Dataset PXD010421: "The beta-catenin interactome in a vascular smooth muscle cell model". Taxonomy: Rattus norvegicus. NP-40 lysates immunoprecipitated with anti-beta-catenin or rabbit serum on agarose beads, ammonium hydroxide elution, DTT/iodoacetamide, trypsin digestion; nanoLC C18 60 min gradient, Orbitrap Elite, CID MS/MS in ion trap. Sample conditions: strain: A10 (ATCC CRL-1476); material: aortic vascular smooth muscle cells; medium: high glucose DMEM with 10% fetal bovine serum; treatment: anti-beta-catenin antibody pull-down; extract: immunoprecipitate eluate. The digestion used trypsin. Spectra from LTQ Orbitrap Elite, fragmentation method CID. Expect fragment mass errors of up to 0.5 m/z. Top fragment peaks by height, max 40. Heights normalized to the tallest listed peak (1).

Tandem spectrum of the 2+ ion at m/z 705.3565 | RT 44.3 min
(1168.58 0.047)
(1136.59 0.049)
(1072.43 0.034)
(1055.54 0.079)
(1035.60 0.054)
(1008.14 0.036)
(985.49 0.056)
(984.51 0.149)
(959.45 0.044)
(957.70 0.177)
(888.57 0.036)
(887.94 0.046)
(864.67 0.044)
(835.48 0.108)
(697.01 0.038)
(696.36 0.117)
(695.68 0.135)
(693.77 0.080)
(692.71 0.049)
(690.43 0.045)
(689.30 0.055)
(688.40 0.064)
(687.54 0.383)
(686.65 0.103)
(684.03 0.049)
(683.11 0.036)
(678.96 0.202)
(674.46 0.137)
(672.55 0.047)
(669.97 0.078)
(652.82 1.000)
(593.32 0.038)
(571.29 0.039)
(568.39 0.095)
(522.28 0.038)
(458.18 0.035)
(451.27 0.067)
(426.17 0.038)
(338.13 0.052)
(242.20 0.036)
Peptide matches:
  [Carbamidomethyl]-DTTSLNQAALYR | 0.65
  D[Carbamidomethyl]TTSLNQAALYR | 0.05
  another sequence or form | 0.30
The site of the modification is ambiguous.
Identified fragments (best match):
- 338.13: y2
- 451.27: y3
- 522.28: y4
- 593.32: y5
- 689.30: b6
- 696.36: precursor-H2O^2
- 835.48: y7
- 959.45: b9
- 1035.60: y9
- 1055.54: b10-NH3
- 1072.43: b10
- 1136.59: y10